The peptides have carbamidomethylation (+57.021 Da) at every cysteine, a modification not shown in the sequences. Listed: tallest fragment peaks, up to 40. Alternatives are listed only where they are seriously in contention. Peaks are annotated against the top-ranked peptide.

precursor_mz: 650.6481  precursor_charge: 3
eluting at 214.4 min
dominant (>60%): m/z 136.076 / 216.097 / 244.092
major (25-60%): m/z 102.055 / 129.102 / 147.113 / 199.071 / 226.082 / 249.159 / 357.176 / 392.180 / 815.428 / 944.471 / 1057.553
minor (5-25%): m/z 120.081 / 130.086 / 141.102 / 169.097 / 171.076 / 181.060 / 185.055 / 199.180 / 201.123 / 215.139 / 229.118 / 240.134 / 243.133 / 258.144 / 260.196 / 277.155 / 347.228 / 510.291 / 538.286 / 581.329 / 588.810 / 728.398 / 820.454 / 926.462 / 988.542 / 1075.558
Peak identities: y1 at 147.113, y8 at 820.454, y10 at 988.542, y1-H2O at 129.102, y1-NH3 at 130.086, imm E at 102.055, imm F at 120.081
Ranked matches:
1) ANCIDSTAEPAAVFAGEVK (prob. 0.60)
Measured neutral mass: 1948.922 Da
Probably co-isolated: NELESFAYSLK (2+), giving b2 at 244.092, y2 at 260.196, y3 at 347.228, b3 at 357.176, y4 at 510.291, y5 at 581.329, y6 at 728.398, y7 at 815.428, y8 at 944.471, y9 at 1057.553

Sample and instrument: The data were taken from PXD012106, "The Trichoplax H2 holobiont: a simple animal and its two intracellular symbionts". Sample species: Trichoplax sp. H2. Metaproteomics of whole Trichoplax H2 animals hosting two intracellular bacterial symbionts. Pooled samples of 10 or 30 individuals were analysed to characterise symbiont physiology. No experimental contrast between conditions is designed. The protease here was trypsin. Spectra were acquired by HCD fragmentation; the instrument was Q Exactive.